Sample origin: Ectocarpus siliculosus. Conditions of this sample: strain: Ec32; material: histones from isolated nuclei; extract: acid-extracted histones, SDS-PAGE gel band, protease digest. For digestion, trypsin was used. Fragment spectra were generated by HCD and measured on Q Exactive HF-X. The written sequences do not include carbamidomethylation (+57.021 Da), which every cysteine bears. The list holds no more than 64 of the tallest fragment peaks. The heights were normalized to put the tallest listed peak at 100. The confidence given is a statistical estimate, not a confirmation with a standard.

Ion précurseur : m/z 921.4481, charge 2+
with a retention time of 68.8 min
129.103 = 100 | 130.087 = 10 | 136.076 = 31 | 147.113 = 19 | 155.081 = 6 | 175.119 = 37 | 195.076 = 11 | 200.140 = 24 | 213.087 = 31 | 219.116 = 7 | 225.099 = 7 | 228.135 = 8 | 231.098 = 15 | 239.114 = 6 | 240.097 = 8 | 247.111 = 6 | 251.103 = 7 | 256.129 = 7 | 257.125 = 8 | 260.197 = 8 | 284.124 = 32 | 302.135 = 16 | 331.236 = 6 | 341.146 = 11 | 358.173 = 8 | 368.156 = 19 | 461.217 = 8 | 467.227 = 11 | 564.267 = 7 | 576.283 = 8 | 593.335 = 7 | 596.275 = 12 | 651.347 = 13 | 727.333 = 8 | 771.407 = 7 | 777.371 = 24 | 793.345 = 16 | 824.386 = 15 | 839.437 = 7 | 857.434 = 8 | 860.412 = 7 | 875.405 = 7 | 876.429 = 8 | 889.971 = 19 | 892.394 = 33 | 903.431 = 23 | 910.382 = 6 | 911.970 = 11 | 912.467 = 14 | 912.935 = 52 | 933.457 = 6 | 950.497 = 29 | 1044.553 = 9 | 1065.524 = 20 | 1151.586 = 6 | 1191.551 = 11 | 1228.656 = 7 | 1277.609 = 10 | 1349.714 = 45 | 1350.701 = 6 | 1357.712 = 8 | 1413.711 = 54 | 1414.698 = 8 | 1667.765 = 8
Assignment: RFNFPDDAVELYAER (prob. 90%)
Modifications: none
Molecular formula: C83H120N22O26
Calculated mass: 1840.8744 Da
Mass error: +3.9 ppm
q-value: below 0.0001
Protein: 40S ribosomal protein S3 (Esi_0073_0071, D7G6B0)
Precursor neutral mass: 1840.882 Da
Stretches of unproven order: R1-F4, P5-D6, A8-E10, L11-E14
Peak identities: 136.076 imm. Y, 175.119 y1, 358.173 y3-NH3, 596.275 b10^2+, 651.347 y5, 777.371 b6, 892.394 b7, 912.935 prec-NH3^2+, 933.457 y8-NH3, 950.497 y8, 1065.524 y9, 1191.551 b10, 1277.609 y11, 1667.765 b14